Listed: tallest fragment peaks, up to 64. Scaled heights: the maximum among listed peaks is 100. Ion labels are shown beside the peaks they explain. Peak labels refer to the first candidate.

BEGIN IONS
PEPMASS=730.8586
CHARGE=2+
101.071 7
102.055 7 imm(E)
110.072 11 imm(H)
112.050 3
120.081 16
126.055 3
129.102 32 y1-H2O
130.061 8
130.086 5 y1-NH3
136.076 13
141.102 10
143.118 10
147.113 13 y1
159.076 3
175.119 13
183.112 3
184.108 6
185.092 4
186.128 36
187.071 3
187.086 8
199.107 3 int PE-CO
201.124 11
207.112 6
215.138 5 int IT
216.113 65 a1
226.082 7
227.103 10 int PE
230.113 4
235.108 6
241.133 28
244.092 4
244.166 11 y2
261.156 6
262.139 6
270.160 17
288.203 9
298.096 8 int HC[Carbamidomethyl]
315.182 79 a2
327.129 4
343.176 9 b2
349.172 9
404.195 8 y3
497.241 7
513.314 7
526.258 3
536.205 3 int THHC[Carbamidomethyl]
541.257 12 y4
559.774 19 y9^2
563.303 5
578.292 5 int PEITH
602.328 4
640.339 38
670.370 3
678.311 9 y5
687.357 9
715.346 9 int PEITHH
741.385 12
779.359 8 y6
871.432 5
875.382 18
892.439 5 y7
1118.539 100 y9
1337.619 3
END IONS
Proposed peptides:
#1 [Carbamidomethyl]-WVPEITHHC[Carbamidomethyl]PK (confidence 0.70)
#2 something else (confidence 0.30)

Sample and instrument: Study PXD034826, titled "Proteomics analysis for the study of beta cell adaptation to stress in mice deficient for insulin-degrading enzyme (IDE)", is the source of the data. The sample was prepared from Mus musculus. The protein sample was treated with trypsin for digestion. Measurements were performed with timsTOF as the instrument. Fragments with a clear isotope pattern were recalculated as singly charged ions.